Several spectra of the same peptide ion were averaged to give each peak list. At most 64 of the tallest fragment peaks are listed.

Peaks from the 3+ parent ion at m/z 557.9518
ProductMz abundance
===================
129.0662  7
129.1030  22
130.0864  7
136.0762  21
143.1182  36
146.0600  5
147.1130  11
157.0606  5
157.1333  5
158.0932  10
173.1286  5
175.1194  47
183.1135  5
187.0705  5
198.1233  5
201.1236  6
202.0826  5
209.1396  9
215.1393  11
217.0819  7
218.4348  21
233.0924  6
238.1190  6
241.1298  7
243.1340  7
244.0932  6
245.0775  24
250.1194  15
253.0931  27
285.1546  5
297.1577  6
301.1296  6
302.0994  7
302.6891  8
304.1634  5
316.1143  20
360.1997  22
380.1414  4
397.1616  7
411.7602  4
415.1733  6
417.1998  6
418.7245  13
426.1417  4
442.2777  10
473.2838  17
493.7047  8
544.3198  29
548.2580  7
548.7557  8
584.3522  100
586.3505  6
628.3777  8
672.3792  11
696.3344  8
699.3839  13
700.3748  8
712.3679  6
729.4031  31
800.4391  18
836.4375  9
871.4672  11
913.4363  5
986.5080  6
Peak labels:
y1 +R	175.12
y3 +AN	360.20
y4 +I	473.28
y5 +A	544.32
y6 +Q	672.38
y7 +G	729.40
y8 +A	800.44
y9 +A	871.47
y10 +D	986.51
b2 +(+57.02)-IN	285.15
y1-NH3	158.09
y7-NH3	712.37
a1	143.12
precursor++	836.44
int(DDA)	302.10
First choice: (+57.02)-INSAKDDAAGQAIANR
Reliability: 95%
PTMs: carbamidomethylation on the N-terminus
From protein: Flagellin (fliC, P04949)
Position in protein: 38-53

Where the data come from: The analysed material came from Escherichia coli. Fragmentation used: HCD.